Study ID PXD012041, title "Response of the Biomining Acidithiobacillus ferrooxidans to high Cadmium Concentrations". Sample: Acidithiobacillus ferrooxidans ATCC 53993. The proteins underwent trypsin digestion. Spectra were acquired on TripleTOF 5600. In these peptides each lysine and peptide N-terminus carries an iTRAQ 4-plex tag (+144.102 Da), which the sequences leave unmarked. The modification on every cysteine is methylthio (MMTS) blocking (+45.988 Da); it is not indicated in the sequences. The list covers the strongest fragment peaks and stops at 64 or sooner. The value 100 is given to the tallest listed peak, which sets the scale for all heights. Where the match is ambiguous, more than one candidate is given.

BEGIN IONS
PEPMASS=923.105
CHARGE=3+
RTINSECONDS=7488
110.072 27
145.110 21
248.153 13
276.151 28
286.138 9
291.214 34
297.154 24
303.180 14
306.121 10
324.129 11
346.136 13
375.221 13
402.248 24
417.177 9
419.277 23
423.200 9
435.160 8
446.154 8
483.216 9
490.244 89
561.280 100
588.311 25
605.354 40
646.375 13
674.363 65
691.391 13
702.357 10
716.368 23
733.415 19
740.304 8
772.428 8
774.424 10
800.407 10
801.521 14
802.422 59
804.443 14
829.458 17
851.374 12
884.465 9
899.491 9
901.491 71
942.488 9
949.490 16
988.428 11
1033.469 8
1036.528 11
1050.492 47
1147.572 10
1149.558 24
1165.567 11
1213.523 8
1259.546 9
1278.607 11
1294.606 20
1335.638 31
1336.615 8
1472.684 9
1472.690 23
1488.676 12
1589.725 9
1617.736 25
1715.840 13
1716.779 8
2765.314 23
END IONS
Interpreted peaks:
291.214,y1 +K
419.277,y2 +Q
605.354,y3 +W
303.180,y3++
733.415,y4 +Q
804.443,y5 +A
901.491,y6 +P
1050.492,y7 +C
1149.558,y8 +V
1278.607,y9 +E
1335.638,y10 +G
1472.690,y11 +H
276.151,b1 +M
375.221,b2 +V
490.244,b3 +D
561.280,b4 +A
674.363,b5 +L
802.422,b6 +Q
949.490,b7 +F
1036.528,b8 +S
1165.567,b9 +E
1294.606,b10 +E
1488.676,b12 +HG
1617.736,b13 +E
1716.779,b14 +V
402.248,y2-NH3
884.465,y6-NH3
1033.469,y7-NH3
1147.572,b9-H2O
248.153,a1
774.424,a6
286.138,int VDA
297.154,int PAQ
306.121,int EHG-H2O
324.129,int EHG
423.200,int HGEV
446.154,int CPAQ
110.072,imm. H
145.110,intact tag
Best match: MVDALQFSEEHGEVCPAQWQK selected as M+1
Assignment confidence: probable, 90%
Competing matches: none close
PTMs: only the fixed ones
Calculated mass: 2765.2855 Da
Bonds covered: 20 of 20
Observed mass: 2766.293 Da (M+1 peak)